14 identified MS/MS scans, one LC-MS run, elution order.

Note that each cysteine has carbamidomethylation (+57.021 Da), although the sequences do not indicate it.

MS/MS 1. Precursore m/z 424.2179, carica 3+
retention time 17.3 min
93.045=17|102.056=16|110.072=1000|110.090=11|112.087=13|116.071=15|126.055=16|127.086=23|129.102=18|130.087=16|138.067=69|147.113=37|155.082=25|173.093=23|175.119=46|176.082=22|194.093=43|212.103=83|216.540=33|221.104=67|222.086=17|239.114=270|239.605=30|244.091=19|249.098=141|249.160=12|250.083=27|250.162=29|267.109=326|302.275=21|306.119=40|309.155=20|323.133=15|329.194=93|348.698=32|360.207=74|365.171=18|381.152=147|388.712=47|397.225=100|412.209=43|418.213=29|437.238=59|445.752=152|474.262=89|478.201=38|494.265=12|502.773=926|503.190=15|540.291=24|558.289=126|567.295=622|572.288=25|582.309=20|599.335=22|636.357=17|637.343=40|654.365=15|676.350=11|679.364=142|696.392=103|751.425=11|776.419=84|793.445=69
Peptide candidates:
- HEGGPPPGGRPGR: very high
Elemental formula: C53H83N21O16
From protein: Uncharacterized protein (Esi_0020_0174, D8LI04)
Location: 32-44
Stretches of unproven order: G9-R10, P11-G12
Interpreted peaks: imm(E) 102.056, imm(H) 110.072, imm(R-NH3) 112.087, int. GP-CO 127.086, int. GP 155.082, y1 175.119, int. GGP 212.103, a2 239.114, b5²⁺ 239.605, int. EGG 244.091, b2-H2O 249.098, b2 267.109, b3-H2O 306.119, int. GGPP 309.155, y3 329.194, y7²⁺ 348.698, b8²⁺ 365.171, b4 381.152, y8-NH3²⁺ 388.712, y8²⁺ 397.225, precursor-H2O³⁺ 418.213, y9-NH3²⁺ 437.238, y9²⁺ 445.752, y10²⁺ 474.262, b5 478.201, y11-NH3²⁺ 494.265, y11²⁺ 502.773, y12-H2O²⁺ 558.289, y12²⁺ 567.295, y6-NH3 582.309, y6 599.335, y7-NH3 679.364, y7 696.392, y8-NH3 776.419, y8 793.445

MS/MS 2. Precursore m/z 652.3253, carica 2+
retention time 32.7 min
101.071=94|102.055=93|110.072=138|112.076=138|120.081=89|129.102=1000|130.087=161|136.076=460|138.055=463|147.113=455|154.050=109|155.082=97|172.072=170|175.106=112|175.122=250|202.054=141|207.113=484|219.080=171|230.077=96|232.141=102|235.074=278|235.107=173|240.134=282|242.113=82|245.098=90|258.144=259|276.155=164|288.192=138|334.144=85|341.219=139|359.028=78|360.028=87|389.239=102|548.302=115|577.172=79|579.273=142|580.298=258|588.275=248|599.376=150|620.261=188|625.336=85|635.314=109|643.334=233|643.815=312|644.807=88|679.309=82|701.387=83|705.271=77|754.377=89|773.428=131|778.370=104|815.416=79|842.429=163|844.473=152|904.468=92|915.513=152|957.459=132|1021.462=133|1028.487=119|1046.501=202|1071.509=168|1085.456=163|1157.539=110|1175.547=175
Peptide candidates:
- SGPM[Oxidation]AANNTVLGR: high
Elemental formula: C52H90N18O19S
From protein: RING-type E3 ubiquitin transferase (Esi_0095_0011, D8LU34)
Location: 195-207
Stretches of unproven order: S1-G2, N7-L11
Interpreted peaks: y1 175.122, y2 232.141, b3 242.113, y11-CH4SO²⁺ 548.302, y11²⁺ 580.298, precursor-NH3²⁺ 643.815, y7 773.428, y8 844.473, y9 915.513

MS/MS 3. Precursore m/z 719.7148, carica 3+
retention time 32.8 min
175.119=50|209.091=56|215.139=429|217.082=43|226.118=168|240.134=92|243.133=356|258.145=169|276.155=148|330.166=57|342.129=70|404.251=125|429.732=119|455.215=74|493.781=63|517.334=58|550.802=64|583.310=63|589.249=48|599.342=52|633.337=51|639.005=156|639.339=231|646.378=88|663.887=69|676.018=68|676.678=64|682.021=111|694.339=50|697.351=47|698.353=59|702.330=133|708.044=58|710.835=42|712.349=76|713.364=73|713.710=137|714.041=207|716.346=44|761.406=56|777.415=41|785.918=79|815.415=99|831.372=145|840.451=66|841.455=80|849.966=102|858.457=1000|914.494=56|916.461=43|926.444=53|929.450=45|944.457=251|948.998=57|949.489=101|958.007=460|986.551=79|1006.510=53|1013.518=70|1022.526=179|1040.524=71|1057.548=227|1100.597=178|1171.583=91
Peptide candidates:
- IESEKEDLINKPDEIKEK: very high
Elemental formula: C93H157N23O35
From protein: Multifunctional fusion protein (tsf, D1J791)
Location: 127-144
Stretches of unproven order: E17-K18
Interpreted peaks: a2 215.139, int. ES 217.082, b2 243.133, y2-H2O 258.145, y2 276.155, b3 330.166, int. PDE 342.129, y3 404.251, y7²⁺ 429.732, int. PDEI 455.215, y8²⁺ 493.781, y4 517.334, y9²⁺ 550.802, int. PDEIK 583.310, y16³⁺ 639.005, y16³⁺ M+1 639.339, y5 646.378, y11²⁺ 663.887, y17³⁺ 682.021, int. PDEIKE 712.349, precursor-H2O³⁺ 713.710, precursor-NH3³⁺ 714.041, b6 716.346, y6 761.406, y13-NH3²⁺ 777.415, y13²⁺ 785.918, b7 831.372, y7-H2O 840.451, y14-NH3²⁺ 841.455, y14²⁺ 849.966, y7 858.457, y15²⁺ 914.494, a8 916.461, b8-H2O 926.444, b8 944.457, y16-H2O²⁺ 948.998, y16-NH3²⁺ 949.489, y16²⁺ 958.007, y8 986.551, y17-H2O²⁺ 1013.518, y17²⁺ 1022.526, b9-NH3 1040.524, b9 1057.548, y9 1100.597, b10 1171.583

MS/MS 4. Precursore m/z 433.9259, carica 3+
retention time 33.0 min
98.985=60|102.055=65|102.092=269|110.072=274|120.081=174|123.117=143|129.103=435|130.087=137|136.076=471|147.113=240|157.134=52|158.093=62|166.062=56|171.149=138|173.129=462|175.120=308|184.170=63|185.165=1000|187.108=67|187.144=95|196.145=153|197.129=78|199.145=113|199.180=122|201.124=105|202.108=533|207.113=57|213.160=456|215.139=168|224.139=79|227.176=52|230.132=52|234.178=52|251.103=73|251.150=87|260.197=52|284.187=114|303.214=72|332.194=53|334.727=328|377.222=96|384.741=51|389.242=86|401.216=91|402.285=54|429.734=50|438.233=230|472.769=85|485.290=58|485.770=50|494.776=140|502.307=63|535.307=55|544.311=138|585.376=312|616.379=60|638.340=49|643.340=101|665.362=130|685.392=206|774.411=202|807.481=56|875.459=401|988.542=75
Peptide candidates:
- IVVLTGSERPTK: high
Elemental formula: C57H102N16O18
From protein: Uncharacterized protein (Esi_0067_0027, D7G5Q2)
Location: 133-144
Stretches of unproven order: I1-V2, G6-T11
Interpreted peaks: imm(E) 102.055, y1-H2O 129.103, y1-NH3 130.087, y1 147.113, a2 185.165, b2 213.160, y8²⁺ 438.233, y9-H2O²⁺ 485.770, y9²⁺ 494.776, y10-H2O²⁺ 535.307, y10²⁺ 544.311, y7 774.411, y8 875.459, y9 988.542

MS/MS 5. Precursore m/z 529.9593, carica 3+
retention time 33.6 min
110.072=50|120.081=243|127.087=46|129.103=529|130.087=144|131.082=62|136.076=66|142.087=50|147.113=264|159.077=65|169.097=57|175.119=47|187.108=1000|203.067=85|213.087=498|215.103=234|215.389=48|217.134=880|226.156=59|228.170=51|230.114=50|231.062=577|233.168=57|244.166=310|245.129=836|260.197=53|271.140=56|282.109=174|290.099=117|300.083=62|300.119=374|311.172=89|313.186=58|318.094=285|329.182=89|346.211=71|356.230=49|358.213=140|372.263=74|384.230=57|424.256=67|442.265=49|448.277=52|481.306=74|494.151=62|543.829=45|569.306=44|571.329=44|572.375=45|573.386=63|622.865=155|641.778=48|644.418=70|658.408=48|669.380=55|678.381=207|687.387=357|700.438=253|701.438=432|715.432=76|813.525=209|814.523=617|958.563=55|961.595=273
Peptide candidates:
- DVEGTKDKGPLSTLK: very high
Elemental formula: C68H118N18O25
From protein: Plastid lipid-associated protein/fibrillin conserved domain-containing protein (Esi_0033_0059, D7FXJ9)
Location: 225-239
Stretches of unproven order: D1-V2, G4-T5, D7-K8, P10-L11, S12-T13
Interpreted peaks: y1-H2O 129.103, y1-NH3 130.087, y1 147.113, a2 187.108, b2 215.103, y2 260.197, y4 448.277, y10²⁺ 543.829, y12²⁺ 622.865, y6 658.408, y13-H2O²⁺ 678.381, y13²⁺ 687.387, y7 715.432, y9 958.563

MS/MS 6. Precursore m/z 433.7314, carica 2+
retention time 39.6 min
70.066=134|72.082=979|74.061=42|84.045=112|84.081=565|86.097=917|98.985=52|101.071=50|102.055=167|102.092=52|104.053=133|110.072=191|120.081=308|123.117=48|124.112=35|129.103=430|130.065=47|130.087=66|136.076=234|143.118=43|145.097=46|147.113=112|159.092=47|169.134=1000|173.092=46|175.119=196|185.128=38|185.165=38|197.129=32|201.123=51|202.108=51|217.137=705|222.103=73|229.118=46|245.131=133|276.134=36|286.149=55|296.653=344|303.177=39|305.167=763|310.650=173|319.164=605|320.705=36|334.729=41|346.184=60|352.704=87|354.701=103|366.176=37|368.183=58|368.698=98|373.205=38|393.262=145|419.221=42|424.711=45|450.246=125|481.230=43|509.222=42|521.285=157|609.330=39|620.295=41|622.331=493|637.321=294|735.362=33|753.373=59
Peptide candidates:
- LMTAFQR: very high
Elemental formula: C38H63N11O10S
From protein: Oxidoreductase, NAD-binding, myo-inositol 2-dehydrogenase (Esi_0110_0059, D7FHR9)
Location: 142-148
Stretches of unproven order: none
Interpreted peaks: imm(T) 74.061, imm(Q-NH3) 84.045, imm(L/I) 86.097, imm(Q) 101.071, imm(M) 104.053, imm(F) 120.081, y1 175.119, a2 217.137, b2 245.131, y2-NH3 286.149, y2 303.177, b3 346.184, y6-H2O²⁺ 368.183, y3 450.246, y4 521.285, y5 622.331, y6-H2O 735.362, y6 753.373

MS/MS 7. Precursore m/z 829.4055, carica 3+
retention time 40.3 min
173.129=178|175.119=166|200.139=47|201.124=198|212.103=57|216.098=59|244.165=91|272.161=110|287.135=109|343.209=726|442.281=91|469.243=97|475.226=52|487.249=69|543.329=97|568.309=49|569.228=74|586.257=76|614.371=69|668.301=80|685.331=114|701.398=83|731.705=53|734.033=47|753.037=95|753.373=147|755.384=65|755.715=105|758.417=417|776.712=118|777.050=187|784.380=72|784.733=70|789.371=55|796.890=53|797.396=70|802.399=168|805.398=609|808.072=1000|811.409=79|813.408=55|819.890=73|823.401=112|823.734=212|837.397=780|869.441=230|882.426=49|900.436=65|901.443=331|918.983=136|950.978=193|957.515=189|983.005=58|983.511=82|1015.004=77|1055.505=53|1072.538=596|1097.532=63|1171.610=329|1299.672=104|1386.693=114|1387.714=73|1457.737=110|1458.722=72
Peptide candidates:
- ASAGGNQVKPGFQM[Oxidation]GGGFRTPSYR: high
Elemental formula: C107H164N34O33S
From protein: Manganese stabilising protein (PsbO, D8LG03)
Location: 205-228
Stretches of unproven order: A1-S2, G5-N6, P10-G16, G17-Y23
Interpreted peaks: y1 175.119, b3-H2O 212.103, int. SAG 216.098, b4 287.135, b7-NH3 569.228, b7 586.257, b8-NH3 668.301, b8 685.331, y21³⁺ 753.037, y21³⁺ M+1 753.373, y22³⁺ 776.712, y22³⁺ M+1 777.050, y15-CH4SO²⁺ 805.398, precursor-CH4SO³⁺ 808.072, precursor-H2O³⁺ 823.401, precursor-NH3³⁺ 823.734, y15²⁺ 837.397, y16-CH4SO²⁺ 869.441, y16²⁺ 901.443, y17-CH4SO²⁺ 918.983, y17²⁺ 950.978, y18-CH4SO²⁺ 983.005, y8 983.511, y18²⁺ 1015.004

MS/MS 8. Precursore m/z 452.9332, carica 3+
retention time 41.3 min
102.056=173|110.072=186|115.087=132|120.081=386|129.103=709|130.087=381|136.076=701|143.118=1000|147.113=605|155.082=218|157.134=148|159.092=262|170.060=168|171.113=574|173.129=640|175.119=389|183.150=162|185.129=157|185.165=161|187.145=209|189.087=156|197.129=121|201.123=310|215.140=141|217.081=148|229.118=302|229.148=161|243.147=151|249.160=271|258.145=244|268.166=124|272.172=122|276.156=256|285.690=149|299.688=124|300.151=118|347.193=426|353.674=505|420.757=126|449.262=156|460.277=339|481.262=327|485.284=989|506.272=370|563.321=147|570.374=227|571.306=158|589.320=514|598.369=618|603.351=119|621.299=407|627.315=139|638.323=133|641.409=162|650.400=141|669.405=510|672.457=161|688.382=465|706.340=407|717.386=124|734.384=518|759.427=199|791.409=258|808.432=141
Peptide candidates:
- VRTQLAVEIAEK: very high
Elemental formula: C59H105N17O19
From protein: Uncharacterized protein (Esi_0011_0154, D8LCQ4)
Location: 367-378
Stretches of unproven order: V1-Q4
Interpreted peaks: imm(E) 102.056, y1-H2O 129.103, y1-NH3 130.087, y1 147.113, b4²⁺ 243.147, y2-H2O 258.145, y2 276.156, b5²⁺ 299.688, y3 347.193, b8²⁺ 449.262, y4 460.277, b4 485.284, a5 570.374, y5-H2O 571.306, y5 589.320, b5 598.369, a6 641.409, b6 669.405, y6 688.382, y7 759.427

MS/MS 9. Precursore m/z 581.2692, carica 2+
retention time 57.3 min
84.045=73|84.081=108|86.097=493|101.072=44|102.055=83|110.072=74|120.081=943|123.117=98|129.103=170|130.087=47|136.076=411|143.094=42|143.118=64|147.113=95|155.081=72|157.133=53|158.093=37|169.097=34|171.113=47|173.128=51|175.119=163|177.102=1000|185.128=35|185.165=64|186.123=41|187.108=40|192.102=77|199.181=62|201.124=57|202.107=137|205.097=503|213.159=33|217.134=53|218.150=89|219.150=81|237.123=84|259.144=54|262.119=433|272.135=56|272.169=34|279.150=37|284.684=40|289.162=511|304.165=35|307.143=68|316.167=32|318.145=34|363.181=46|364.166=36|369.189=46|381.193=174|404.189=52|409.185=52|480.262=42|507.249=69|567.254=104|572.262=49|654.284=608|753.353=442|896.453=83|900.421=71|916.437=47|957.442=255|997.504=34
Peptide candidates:
- GFGFVSYDNR: very high
Elemental formula: C53H72N14O16
From protein: RRM domain-containing protein (Esi_0079_0044, D7G6S0)
Location: 203-212
Stretches of unproven order: G1-F2
Interpreted peaks: imm(F) 120.081, imm(Y) 136.076, y1-NH3 158.093, int. VS-H2O 169.097, y1 175.119, a2 177.102, int. VS 187.108, b2 205.097, b3 262.119, y2-NH3 272.135, y2 289.162, int. GFV 304.165, a4 381.193, y3 404.189, b4 409.185, y4 567.254, precursor-H2O²⁺ 572.262, y5 654.284, y6 753.353, y7 900.421, y8 957.442

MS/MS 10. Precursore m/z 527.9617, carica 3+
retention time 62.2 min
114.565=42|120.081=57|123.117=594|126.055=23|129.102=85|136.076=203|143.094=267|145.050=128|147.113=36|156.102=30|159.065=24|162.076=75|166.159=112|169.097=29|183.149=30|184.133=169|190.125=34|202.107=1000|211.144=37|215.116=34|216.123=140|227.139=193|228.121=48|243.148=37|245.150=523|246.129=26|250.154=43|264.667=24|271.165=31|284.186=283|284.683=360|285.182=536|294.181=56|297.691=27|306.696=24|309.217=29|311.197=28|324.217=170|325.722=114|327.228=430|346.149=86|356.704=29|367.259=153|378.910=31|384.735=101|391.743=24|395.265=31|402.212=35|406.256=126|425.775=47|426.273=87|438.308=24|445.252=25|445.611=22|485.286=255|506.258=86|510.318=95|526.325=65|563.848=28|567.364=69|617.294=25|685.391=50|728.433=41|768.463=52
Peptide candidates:
- KVPIIAYYQPDFK: high
Elemental formula: C78H116N16O19
From protein: 3-ketoacyl-CoA synthase (FAE, D8LTR7)
Location: 403-415
Stretches of unproven order: K1-I4, I5-Q9, P10-D11
Interpreted peaks: imm(F) 120.081, y1-H2O 129.102, imm(Y) 136.076, y1 147.113, b2-NH3 211.144, y2 294.181, b7-NH3²⁺ 384.735, b4 438.308, y4 506.258, y5-NH3 617.294, b7-NH3 768.463

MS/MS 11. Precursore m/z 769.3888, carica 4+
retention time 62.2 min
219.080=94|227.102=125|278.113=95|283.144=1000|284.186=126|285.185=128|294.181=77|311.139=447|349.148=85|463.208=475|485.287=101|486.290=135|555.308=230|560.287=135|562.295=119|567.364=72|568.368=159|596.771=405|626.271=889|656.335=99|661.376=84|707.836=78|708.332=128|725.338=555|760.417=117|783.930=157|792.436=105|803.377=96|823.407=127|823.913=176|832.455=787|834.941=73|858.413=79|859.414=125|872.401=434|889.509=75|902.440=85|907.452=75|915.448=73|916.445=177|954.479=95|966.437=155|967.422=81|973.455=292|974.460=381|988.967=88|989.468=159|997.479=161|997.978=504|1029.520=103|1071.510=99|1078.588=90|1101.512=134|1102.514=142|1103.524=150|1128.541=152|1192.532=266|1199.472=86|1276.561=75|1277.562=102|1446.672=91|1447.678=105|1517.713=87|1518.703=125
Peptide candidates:
- SMVKNPETNLKLINTGAAPEYM[Oxidation]AYQFK: high
Elemental formula: C137H216N34O42S2
From protein: Glyceraldehyde-3-phosphate dehydrogenase (GAP, D7FSU9)
Location: 63-89
Stretches of unproven order: S1-M2, V3-N5, P6-A18, P19-E20, A23-Q25, F26-K27
Interpreted peaks: b2 219.080, y2 294.181, b5 560.287, y9²⁺ 596.771, y5 656.335, y6 803.377, y7-CH4SO 902.440, y7 966.437, y9-CH4SO 1128.541, y9 1192.532

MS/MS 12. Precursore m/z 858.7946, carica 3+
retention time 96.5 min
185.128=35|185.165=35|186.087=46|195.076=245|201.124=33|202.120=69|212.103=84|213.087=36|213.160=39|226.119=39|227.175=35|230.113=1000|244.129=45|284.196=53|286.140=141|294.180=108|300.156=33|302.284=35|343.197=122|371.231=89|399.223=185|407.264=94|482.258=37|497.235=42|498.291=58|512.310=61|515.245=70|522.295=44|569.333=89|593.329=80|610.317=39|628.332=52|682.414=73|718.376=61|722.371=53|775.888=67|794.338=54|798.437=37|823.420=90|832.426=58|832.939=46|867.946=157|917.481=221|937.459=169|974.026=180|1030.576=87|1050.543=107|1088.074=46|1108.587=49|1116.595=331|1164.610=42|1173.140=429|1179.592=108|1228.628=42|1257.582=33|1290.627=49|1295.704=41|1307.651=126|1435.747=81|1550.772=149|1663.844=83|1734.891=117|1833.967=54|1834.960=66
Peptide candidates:
- TQLGDIIVAIDKQEINTEADLFK: very high
Elemental formula: C114H188N28O39
From protein: Serine type protease, similar to Protease Do-like 1, chloroplast (Esi_0142_0050, D7FK95)
Location: 330-352
Stretches of unproven order: T1-Q2, F22-K23
Interpreted peaks: int. AI 185.128, int. IV-CO 185.165, a2 202.120, b2-H2O 212.103, b2-NH3 213.087, int. IV 213.160, int. II 227.175, b2 230.113, int. DK 244.129, int. IVA 284.196, int. LGD 286.140, y2 294.180, int. AID 300.156, b3 343.197, int. LGDI 399.223, y3 407.264, b5-H2O 497.235, b5 515.245, y4 522.295, y5 593.329, b6-H2O 610.317, b6 628.332, y12²⁺ 718.376, y6 722.371, y13²⁺ 775.888, y7 823.420, y14²⁺ 832.426, y15²⁺ 867.946, y16²⁺ 917.481, y8 937.459, y17²⁺ 974.026, y18²⁺ 1030.576, y9 1050.543, y19²⁺ 1088.074, y20²⁺ 1116.595, y21-NH3²⁺ 1164.610, y21²⁺ 1173.140, y10 1179.592, y22-NH3²⁺ 1228.628, y11-NH3 1290.627, y11 1307.651, y12 1435.747, y13 1550.772, y14 1663.844, y15 1734.891, y16 1833.967, b17-H2O 1834.960

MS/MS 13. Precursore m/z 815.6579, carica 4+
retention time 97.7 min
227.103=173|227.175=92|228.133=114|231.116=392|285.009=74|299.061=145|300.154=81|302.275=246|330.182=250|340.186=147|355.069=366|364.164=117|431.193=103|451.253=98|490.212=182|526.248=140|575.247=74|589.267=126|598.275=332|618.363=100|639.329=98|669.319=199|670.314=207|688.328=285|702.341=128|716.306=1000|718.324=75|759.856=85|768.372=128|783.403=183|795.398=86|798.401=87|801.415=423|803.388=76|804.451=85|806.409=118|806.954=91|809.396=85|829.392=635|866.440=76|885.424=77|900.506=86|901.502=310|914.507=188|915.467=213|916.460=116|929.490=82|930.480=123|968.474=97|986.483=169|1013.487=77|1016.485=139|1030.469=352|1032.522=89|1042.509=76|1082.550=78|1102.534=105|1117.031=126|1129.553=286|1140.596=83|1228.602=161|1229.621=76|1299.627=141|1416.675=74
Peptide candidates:
- MVVINSPNDFKDVTSEALAVVDFVAPHCGK: high
Elemental formula: C144H227N37O45S2
From protein: thioredoxin-dependent peroxiredoxin (PRX2, D7G6K3)
Location: 280-309
Stretches of unproven order: M1-V2, I4-L18, P26-H27, C28-K30
Interpreted peaks: b2 231.116, b3 330.182, y3 364.164, y5 598.275, y6 669.319, y7 768.372, y15-NH3²⁺ 798.401, y8 915.467, y9 1030.469, y10 1129.553, y11 1228.602, y12 1299.627

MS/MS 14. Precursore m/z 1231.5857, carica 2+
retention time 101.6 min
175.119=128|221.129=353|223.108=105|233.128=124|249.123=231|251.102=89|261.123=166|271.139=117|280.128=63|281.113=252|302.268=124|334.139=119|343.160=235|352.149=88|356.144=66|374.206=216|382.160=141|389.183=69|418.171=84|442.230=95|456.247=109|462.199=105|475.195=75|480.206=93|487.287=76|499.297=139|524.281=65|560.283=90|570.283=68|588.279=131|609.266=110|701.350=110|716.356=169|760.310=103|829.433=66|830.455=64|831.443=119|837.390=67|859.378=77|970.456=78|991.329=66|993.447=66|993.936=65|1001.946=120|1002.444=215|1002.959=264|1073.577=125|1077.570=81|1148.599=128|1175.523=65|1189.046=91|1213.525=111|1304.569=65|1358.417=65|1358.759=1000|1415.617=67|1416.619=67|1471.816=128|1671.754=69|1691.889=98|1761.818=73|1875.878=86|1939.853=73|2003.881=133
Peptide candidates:
- SYM[Oxidation]DEEGYIPIAFVANFPGVAR: high
Elemental formula: C113H164N26O34S
From protein: HTH La-type RNA-binding domain-containing protein (Esi_0028_0159, D8LK53)
Location: 154-175
Stretches of unproven order: S1-Y2, M3-E6, G7-Y8, P10-I11, F13-V14, A15-F17, P18-A21
Interpreted peaks: y1 175.119, a2 223.108, b2 251.102, b3-CH4SO 334.139, int. YIP 374.206, int. YIPI 487.287, y5 499.297, y8 831.443, b8 991.329, y10 1077.570, y11 1148.599, y13 1358.759, y14 1471.816, y16 1691.889

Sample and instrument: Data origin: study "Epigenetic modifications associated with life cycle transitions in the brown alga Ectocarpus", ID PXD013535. Sample origin: Ectocarpus siliculosus. Histones acid-extracted from isolated nuclei, TCA-precipitated, separated on 14% SDS-PAGE; bands excised and digested with trypsin/LysC (or chymotrypsin, ArgC, elastase); nanoLC-MS/MS on Q Exactive HF-X or TripleTOF 6600, Mascot search. Conditions of this sample: strain: Ec32; material: histones from isolated nuclei; extract: acid-extracted histones, SDS-PAGE gel band, protease digest. Peptides were generated by digestion with trypsin. How were the spectra acquired? On Q Exactive HF-X, using HCD.